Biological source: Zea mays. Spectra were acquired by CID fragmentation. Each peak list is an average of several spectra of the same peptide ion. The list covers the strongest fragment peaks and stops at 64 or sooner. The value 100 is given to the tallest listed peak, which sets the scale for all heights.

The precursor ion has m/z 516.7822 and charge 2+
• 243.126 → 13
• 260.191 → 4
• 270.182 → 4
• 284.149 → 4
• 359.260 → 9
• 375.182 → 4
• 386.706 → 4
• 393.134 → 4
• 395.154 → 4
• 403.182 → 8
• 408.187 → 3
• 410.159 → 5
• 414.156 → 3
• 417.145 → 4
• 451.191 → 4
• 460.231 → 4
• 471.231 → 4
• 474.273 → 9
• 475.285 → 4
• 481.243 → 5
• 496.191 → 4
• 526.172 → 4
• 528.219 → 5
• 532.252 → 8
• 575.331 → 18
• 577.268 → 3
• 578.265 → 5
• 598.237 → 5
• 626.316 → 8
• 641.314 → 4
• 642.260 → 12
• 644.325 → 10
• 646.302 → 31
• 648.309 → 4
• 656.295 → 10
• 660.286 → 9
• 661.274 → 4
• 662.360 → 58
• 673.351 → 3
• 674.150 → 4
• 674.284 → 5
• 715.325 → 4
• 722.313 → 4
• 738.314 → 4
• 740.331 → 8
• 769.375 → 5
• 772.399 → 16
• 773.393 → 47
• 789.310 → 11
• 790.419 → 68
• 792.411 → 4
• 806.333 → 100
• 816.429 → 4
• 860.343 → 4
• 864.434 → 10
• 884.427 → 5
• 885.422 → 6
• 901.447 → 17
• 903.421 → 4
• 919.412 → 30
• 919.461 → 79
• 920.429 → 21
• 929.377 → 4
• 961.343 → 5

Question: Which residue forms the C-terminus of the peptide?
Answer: Lysine, written K.

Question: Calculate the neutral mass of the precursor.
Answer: Subtract 1.00728 from the m/z and multiply the result by 2: 1031.550 Da.

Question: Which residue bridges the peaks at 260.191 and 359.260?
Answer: For a gap of 99.069, the match is valine (V), with residue mass 99.068.

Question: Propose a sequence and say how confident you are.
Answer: IEQSTDVLK [0.99]

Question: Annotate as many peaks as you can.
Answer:
919.461  y8
790.419  y7
662.360  y6
773.393  y7-NH3
646.302  a6
575.331  y5
901.447  y8-H2O
772.399  y7-H2O
243.126  b2
359.260  y3
474.273  y4
403.182  internal-STDV
674.284  b6
475.285  y4 13C
260.191  y2
460.231  y8++
386.706  y7-H2O++

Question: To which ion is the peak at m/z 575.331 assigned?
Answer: m/z 575.331: y5, the last 5 residues (TDVLK), charge 1+.

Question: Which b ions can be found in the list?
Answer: b2 and b6.

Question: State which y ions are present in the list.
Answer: y2, y3, y4, y5, y6, y7 and y8.